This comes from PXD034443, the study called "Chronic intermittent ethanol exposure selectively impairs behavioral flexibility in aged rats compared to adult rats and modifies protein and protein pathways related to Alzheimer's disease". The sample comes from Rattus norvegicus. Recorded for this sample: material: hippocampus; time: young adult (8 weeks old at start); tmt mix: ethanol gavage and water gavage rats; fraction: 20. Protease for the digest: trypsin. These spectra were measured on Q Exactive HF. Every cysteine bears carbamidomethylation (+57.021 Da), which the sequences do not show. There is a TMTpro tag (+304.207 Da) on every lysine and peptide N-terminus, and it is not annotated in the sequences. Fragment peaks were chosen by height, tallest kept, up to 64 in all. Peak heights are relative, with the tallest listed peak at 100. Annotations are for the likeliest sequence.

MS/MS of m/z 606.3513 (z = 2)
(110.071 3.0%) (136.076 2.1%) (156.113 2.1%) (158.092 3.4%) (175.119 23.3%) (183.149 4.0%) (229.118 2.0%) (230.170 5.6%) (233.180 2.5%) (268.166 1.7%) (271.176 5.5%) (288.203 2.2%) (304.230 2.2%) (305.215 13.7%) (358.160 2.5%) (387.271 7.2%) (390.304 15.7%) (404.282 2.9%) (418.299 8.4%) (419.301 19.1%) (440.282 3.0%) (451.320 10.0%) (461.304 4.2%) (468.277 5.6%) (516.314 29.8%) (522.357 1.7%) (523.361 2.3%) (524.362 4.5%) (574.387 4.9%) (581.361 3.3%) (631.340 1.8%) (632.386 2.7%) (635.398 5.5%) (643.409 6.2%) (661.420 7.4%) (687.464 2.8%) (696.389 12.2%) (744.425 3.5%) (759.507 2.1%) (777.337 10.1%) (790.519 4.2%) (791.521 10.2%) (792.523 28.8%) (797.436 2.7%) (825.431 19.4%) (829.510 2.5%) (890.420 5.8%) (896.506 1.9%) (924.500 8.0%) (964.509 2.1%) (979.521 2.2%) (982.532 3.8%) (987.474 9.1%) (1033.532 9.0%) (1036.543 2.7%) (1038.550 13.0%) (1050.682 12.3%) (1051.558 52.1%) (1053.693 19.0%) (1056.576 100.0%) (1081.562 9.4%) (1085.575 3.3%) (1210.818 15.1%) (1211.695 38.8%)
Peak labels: 175.12 is y1, 288.20 is y2, 387.27 is y3, 516.31 is y4, 631.34 is y5, 744.43 is y6, 468.28 is b1, 581.36 is b2, 696.39 is b3, 825.43 is b4, 924.50 is b5, 158.09 is y1-NH3, 271.18 is y2-NH3, 440.28 is a1, 797.44 is a4, 896.51 is a5, 1211.70 is precursor, 358.16 is internal-IDE, 136.08 is Y immonium, 305.22 is intact tag
Candidates, best first:
  YIDEVIR - 99%
Mods: only the fixed ones
Theoretical neutral mass: 1210.6882 Da
Matched intensity: 30%
Backbone bonds with an ion: 6 of 6
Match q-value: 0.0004
Protein match: Voltage-dependent calcium channel subunit alpha-2/delta-2 (Cacna2d2, Q8CFG6)
Residues: 620-626
Organism: Rattus norvegicus